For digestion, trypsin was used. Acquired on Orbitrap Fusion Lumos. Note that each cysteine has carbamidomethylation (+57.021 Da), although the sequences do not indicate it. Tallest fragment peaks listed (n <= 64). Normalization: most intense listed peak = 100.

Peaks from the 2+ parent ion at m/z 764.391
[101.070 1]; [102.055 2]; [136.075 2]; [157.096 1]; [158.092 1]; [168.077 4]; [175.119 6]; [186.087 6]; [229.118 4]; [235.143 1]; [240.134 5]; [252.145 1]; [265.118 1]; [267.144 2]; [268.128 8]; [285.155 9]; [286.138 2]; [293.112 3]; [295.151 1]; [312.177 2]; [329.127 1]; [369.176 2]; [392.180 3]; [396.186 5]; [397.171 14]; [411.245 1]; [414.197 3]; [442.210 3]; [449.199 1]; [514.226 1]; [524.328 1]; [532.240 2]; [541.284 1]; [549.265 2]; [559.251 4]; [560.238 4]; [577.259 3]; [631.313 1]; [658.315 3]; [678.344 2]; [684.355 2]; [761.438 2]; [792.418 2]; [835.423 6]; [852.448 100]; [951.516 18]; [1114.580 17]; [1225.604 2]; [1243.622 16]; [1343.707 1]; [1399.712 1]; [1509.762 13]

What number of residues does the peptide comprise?
It contains 13 residues.

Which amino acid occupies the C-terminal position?
R (arginine).

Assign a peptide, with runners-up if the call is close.
- QGVEYVPACLVHR - almost certain, 99%

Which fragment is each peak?
y_1	175.12
y_2	312.18
y_3	411.25
y_4	524.33
y_5	684.36
y_7	852.45
y_8	951.52
y_9	1114.58
y_10	1243.62
y_12	1399.71
b_2	186.09
b_3	285.16
b_4	414.20
b_5	577.26
y_2-NH3	295.15
y_7-NH3	835.42
y_10-H2O	1225.60
b_2-H2O	168.08
b_3-H2O	267.14
b_3-NH3	268.13
b_4-H2O	396.19
b_4-NH3	397.17
b_5-H2O	559.25
b_5-NH3	560.24
b_6-H2O	658.32
a_1	101.07
a_2	158.09
a_5	549.27
int(GV)	157.10
int(VE)	229.12
int(EY-CO)	265.12
int(GVE)	286.14
int(EY)	293.11
int(PAC)	329.13
int(VEY)	392.18
int(PACL)	442.21
int(GVEY)	449.20
imm. E	102.06
imm. Y	136.08

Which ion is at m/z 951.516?
The signal at m/z 951.516 corresponds to y_8, namely the last 8 residues (VPACLVHR), charge 1+.